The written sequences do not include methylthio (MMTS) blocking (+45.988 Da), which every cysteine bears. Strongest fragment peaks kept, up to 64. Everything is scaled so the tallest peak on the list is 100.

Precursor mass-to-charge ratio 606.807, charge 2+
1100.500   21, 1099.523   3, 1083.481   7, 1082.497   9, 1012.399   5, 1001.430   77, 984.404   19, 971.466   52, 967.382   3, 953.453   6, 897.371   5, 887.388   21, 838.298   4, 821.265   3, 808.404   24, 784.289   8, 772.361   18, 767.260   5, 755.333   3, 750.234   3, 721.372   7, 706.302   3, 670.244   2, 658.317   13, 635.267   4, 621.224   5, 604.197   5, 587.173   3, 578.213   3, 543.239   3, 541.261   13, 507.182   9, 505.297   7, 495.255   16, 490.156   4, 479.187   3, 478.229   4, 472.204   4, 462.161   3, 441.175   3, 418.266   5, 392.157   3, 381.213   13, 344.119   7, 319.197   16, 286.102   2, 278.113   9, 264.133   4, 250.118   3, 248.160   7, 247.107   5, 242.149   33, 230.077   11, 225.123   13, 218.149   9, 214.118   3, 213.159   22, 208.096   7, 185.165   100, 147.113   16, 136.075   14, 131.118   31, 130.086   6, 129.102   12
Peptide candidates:
1) IQYSDTSVATK [confident, 99%]
Mods: none; Formula: C52H85N13O20; Calculated mass: 1211.6034 Da; Cleavages seen: 9 of 10; Order taken from the database: D5-T6
Assigned peaks: y9 at 971.47, b2 at 242.15, y8 at 808.40, y3 at 319.20, y1 at 147.11, Y immonium at 136.08, b2-17 at 225.12, y10-18^2+ at 541.26, y1-18 at 129.10, y10-17 at 1082.50, y7 at 721.37, y2 at 248.16, y5 at 505.30, y1-17 at 130.09, y9-18 at 953.45, y4 at 418.27, y10 at 1099.52

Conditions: Sample origin: Marchantia polymorpha. The proteins were cleaved with trypsin. The instrument was Orbitrap Exploris 480, and the fragmentation method was HCD.